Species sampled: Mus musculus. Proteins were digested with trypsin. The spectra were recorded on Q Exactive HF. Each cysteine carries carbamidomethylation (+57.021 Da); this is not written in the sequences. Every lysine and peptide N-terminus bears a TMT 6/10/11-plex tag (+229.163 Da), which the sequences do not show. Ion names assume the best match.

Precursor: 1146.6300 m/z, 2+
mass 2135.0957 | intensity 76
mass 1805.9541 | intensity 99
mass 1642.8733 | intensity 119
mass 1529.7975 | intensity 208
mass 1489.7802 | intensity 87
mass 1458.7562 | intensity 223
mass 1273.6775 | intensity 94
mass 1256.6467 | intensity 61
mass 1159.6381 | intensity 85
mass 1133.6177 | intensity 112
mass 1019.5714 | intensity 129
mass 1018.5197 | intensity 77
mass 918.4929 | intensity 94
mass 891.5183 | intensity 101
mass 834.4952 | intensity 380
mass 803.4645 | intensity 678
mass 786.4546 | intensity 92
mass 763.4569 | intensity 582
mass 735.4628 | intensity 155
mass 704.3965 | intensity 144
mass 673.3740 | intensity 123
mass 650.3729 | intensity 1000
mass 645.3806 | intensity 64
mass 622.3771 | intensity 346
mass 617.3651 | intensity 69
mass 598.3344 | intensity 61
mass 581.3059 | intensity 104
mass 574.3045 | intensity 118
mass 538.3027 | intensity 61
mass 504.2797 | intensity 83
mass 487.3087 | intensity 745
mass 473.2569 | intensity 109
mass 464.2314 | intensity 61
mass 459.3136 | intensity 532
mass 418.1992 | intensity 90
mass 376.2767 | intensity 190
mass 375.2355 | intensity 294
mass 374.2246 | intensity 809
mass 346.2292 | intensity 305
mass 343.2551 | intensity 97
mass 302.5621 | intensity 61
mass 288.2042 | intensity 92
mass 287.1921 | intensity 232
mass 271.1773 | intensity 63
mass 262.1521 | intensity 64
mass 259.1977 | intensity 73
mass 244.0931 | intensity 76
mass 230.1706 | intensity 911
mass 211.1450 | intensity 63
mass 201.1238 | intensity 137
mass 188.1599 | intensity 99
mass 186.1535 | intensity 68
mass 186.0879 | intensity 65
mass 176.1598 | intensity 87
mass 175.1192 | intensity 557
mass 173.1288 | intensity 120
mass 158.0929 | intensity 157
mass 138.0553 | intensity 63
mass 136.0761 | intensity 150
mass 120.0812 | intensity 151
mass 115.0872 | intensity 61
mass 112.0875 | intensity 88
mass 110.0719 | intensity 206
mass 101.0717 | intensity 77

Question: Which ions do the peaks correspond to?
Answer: 175.1192: y1 +R, 288.2042: y2 +L, 375.2355: y3 +S, 504.2797: y4 +E, 617.3651: y5 +L, 704.3965: y6 +S, 803.4645: y7 +V, 918.4929: y8 +D, 1159.6381: y10 +LQ, 1273.6775: y11 +N, 1458.7562: y13 +GQ, 1529.7975: y14 +A, 1642.8733: y15 +L, 1805.9541: y16 +Y, 287.1921: b1 +G, 374.2246: b2 +S, 487.3087: b3 +I, 650.3729: b4 +Y, 763.4569: b5 +L, 834.4952: b6 +A, 891.5183: b7 +G, 1019.5714: b8 +Q, 1133.6177: b9 +N, 1489.7802: b12 +LQD, 158.0929: y1-NH3, 271.1773: y2-NH3, 1256.6467: y11-NH3, 259.1977: a1, 346.2292: a2, 459.3136: a3, 622.3771: a4, 735.4628: a5, 173.1288: int(SI-CO), 186.0879: int(GQ), 201.1238: int(SI), 244.0931: int(QD), 101.0717: imm. Q, 112.0875: imm. R-NH3, 136.0761: imm. Y, 230.1706: whole tag

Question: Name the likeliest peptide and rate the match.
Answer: GSIYLAGQNLQDVSLESLR
Match probability: 0.99

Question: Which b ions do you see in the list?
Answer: b1, b2, b3, b4, b5, b6, b7, b8, b9 and b12.

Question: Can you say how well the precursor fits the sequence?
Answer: With a calculated m/z of 1146.6235, the error comes to +5.7 ppm.

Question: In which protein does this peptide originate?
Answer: Iron-sulfur clusters transporter ABCB7, mitochondrial (Abcb7, Q61102), residues 527 to 545.

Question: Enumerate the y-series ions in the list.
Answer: y1, y2, y3, y4, y5, y6, y7, y8, y10, y11, y13, y14, y15 and y16.